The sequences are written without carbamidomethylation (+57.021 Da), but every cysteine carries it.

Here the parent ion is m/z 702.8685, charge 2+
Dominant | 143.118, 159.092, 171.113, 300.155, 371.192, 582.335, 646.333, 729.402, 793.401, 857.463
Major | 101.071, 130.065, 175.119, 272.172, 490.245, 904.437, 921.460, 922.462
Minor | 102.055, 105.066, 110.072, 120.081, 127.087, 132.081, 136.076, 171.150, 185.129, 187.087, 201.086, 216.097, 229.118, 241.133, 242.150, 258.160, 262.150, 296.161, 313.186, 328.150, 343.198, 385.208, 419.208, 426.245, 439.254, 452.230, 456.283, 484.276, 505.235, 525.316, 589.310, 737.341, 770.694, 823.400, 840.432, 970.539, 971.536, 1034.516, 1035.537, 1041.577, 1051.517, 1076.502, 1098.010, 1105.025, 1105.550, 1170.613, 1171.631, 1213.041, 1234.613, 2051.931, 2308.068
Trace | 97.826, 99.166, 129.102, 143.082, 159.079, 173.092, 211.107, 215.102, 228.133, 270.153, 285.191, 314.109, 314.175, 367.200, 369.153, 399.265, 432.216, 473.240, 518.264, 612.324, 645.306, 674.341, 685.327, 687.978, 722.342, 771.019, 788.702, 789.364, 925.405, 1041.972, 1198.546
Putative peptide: AVEALQFGVAM(+15.99)PR
Estimated probability: 0.99
Modified residues: oxidation on M11; Mass error: -0.5 ppm; Bond coverage: 11 of 12; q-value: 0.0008; Observed mass: 1403.722 Da
Peak annotations: 101.071 imm(Q), 102.055 imm(E), 120.081 imm(F), 143.118 a(2), 171.113 b(2), 173.092 int(EA-CO), 175.119 y(1), 185.129 int(AL), 201.086 int(EA), 211.107 int(VE-H2O), 228.133 int(GVA), 229.118 int(VE), 242.150 int(LQ), 272.172 y(2), 300.155 b(3), 313.186 int(ALQ), 343.198 a(4), 371.192 b(4), 419.208 y(3), 426.245 y(4)-CH4SO, 456.283 a(5), 484.276 b(5), 490.245 y(4), 525.316 y(5)-CH4SO, 582.335 y(6)-CH4SO, 589.310 y(5), 646.333 y(6), 729.402 y(7)-CH4SO, 793.401 y(7), 857.463 y(8)-CH4SO, 904.437 y(8)-NH3, 921.460 y(8), 970.539 y(9)-CH4SO, 971.536 y(9)-CH4SO isotope, 1041.577 y(10)-CH4SO, 1234.613 y(11)

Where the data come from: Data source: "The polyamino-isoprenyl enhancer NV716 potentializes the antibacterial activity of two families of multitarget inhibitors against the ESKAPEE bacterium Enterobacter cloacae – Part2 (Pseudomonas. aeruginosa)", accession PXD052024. The analysed material came from Pseudomonas aeruginosa BWHPSA046. Sample details: strain: PAO1; material: total cell lysate; extract: streptavidin enrichment of desthiobiotin-clicked proteins. Digestion: trypsin. Instrument: Q Exactive Plus. Fragment peaks have been charge-reduced to 1+ wherever their charge could be determined.